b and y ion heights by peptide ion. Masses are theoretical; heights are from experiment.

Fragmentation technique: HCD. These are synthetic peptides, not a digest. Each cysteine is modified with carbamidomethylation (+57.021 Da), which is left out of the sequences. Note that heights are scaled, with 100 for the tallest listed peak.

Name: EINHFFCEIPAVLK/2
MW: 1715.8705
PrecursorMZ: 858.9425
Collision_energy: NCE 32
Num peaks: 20
147.113 51 y1
243.134 10 b2
260.197 66 y2
357.177 7 b3
359.265 21 y3
494.236 32 b4
527.355 100 y5
539.227 10 b8(2+)
595.769 10 b9(2+)
640.439 11 y6
641.304 32 b5
680.858 19 y11(2+)
788.373 22 b6
929.512 12 y8
948.403 21 b7
1076.581 40 y9
1190.530 69 b9
1223.649 19 y10
1358.620 18 b11
1457.688 8 b12

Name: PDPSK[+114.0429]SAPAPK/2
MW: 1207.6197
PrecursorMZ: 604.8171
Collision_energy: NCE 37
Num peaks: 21
147.113 12 y1
213.087 36 b2
244.166 100 y2
310.140 1 b3
315.203 8 y3
406.735 2 y7(2+)
412.255 39 y4
447.719 2 b8(2+)
450.251 6 y8(2+)
483.293 11 y5
498.777 66 y9(2+)
556.291 3 y10(2+)
570.325 28 y6
639.310 4 b5
726.342 3 b6
797.379 8 b7
812.462 14 y7
899.495 25 y8
965.469 7 b9
996.547 53 y9
1111.574 11 y10

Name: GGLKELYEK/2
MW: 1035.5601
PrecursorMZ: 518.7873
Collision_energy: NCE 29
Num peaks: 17
115.050 3 b2
147.113 100 y1
228.134 11 b3
276.155 31 y2
356.229 5 b4
405.224 31 y6(2+)
439.219 23 y3
461.766 39 y7(2+)
485.272 16 b5
490.277 26 y8(2+)
552.303 19 y4
598.356 31 b6
681.345 59 y5
761.419 36 b7
809.440 46 y6
890.462 32 b8
922.524 7 y7

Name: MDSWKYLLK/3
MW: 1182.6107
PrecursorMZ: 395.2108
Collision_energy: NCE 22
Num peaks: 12
147.113 9 y1
247.075 5 b2
260.197 5 y2
268.676 2 y4(2+)
373.281 4 y3
425.763 5 y6(2+)
469.279 25 y7(2+)
526.792 100 y8(2+)
536.344 9 y4
664.439 6 y5
850.519 2 y6
924.428 2 b7

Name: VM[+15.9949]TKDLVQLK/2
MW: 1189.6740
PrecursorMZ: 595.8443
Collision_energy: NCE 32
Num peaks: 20
147.113 57 y1
247.111 45 b2
260.197 53 y2
348.159 12 b3
388.255 24 y3
422.269 8 y7(2+)
466.250 14 b8(2+)
472.792 27 y8(2+)
487.324 14 y4
546.310 80 y9(2+)
591.281 12 b5
600.408 22 y5
704.365 16 b6
715.435 59 y6
803.433 20 b7
843.530 35 y7
931.492 16 b8
944.578 100 y8
1044.576 8 b9
1091.613 2 y9

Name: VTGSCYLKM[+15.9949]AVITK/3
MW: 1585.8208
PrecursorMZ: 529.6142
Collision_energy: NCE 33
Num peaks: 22
147.113 36 y1
201.123 39 b2
248.160 76 y2
258.145 1 b3
361.245 30 y3
403.744 2 y7(2+)
460.313 6 y4
528.746 1 b9(2+)
531.350 10 y5
541.818 5 y9(2+)
564.265 3 b10(2+)
621.833 13 y10(2+)
665.349 16 y11(2+)
670.341 3 b12(2+)
678.385 13 y6
693.860 92 y12(2+)
744.383 100 y13(2+)
806.480 18 y7
909.450 1 b8
919.565 11 y8
1082.628 8 y9
1127.522 11 b10

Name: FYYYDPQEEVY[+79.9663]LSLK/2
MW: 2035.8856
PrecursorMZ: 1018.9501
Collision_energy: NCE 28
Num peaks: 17
147.113 4 y1
260.197 3 y2
311.139 76 b2
347.229 7 y3
460.313 4 y4
474.202 38 b3
643.307 38 y10(2+)
700.821 3 y11(2+)
703.343 17 y5
752.293 4 b5
802.411 8 y6
931.454 3 y7
1060.496 10 y8
1285.608 100 y10
1400.635 23 y11
1563.698 20 y12
1726.761 4 y13

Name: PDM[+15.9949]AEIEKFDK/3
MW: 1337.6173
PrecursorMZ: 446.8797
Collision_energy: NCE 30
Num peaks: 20
147.113 65 y1
213.087 37 b2
262.140 30 y2
269.155 8 y4(2+)
333.676 3 y5(2+)
360.122 46 b3
390.219 23 y6(2+)
409.208 74 y3
431.159 61 b4
490.258 24 y8(2+)
537.303 64 y4
560.202 100 b5
563.776 23 y9(2+)
596.763 20 b10(2+)
621.290 50 y10(2+)
666.346 80 y5
673.286 17 b6
779.430 49 y6
908.472 27 y7
979.509 40 y8

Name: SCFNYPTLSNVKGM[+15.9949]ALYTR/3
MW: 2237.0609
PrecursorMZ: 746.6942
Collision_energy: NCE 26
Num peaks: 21
175.119 2 y1
248.070 30 b2
276.167 1 y2
395.138 5 b3
439.230 2 y3
509.181 7 b4
552.314 1 y4
623.351 1 y5
628.327 5 y11(2+)
672.245 14 b5
684.869 3 y12(2+)
735.393 3 y13(2+)
783.919 100 y14(2+)
827.408 7 y7
865.451 25 y15(2+)
922.472 26 y16(2+)
955.503 6 y8
996.006 43 y17(2+)
1168.614 2 y10
1255.646 3 y11
1566.831 1 y14

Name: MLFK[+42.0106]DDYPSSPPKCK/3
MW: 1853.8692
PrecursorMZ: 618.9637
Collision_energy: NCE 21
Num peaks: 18
245.132 20 b2
315.176 3 y5(2+)
392.200 3 b3
450.734 10 y8(2+)
532.266 9 y9(2+)
562.306 4 b4
589.779 5 y10(2+)
629.344 7 y5
647.293 21 y11(2+)
677.333 2 b5
716.376 2 y6
732.345 25 y12(2+)
792.360 5 b6
803.408 3 y7
805.880 100 y13(2+)
862.422 18 y14(2+)
900.461 5 y8
955.423 5 b7